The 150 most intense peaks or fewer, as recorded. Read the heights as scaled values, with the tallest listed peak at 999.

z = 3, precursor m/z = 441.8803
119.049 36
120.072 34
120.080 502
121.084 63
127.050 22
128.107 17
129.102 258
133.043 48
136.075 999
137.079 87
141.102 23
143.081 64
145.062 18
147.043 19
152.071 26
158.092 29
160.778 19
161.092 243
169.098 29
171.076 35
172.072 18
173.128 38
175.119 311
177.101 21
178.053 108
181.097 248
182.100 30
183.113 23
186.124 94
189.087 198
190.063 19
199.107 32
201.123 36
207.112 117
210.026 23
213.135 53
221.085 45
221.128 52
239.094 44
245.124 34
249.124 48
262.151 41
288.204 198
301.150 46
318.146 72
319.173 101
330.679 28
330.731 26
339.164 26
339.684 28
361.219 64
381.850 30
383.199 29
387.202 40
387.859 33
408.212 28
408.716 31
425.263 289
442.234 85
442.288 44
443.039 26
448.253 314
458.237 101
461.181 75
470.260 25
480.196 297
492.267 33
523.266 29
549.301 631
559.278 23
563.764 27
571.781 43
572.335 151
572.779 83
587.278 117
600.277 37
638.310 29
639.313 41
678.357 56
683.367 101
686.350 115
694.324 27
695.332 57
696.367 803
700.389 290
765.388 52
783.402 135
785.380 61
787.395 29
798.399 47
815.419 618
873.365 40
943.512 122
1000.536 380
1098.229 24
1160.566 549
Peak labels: 175.12 y1, 288.20 y2, 425.26 y3, 213.14 y3 2+, 572.34 y4, 700.39 y5, 815.42 y6, 408.21 y6 2+, 943.51 y7, 1000.54 y8, 1160.57 y9, 158.09 y1-NH3, 683.37 y5-NH3, 798.40 y6-NH3, 571.78 y9-H2O 2+, 186.12 internal GK, 301.15 internal GKD, 461.18 internal C[+57.0215]GKD, 120.08 imm. F, 133.04 imm. C(cam), 136.08 imm. Y, 121.08 imm. F M+1, 137.08 imm. Y M+1
Candidates, best first:
  YC[+57.0215]GKDQFHIR (0.99)
Theoretical neutral mass: 1322.6190 Da | Error: +0.1 ppm | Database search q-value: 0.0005 | Species: Drosophila melanogaster | Observed mass: 1322.619 Da

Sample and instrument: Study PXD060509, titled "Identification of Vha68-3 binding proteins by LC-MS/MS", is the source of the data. The sample analysed here came from Drosophila melanogaster. The study identifies proteins that bind Vha68-3 in Drosophila S2 cells. HA-tagged Vha68-3 was expressed and immunoprecipitated with anti-HA beads, and bound proteins were identified by label-free LC-MS/MS and compared with a control immunoprecipitation. Experimental condition: strain: S2 cell line; material: cells; extract: anti-HA immunoprecipitate, in-gel digest. The peptides come from proteins digested with trypsin. The mass spectrometer used for acquisition was Orbitrap Fusion Lumos. The peak lists were processed by MaxQuant, which moves fragments of known charge to their 1+ m/z.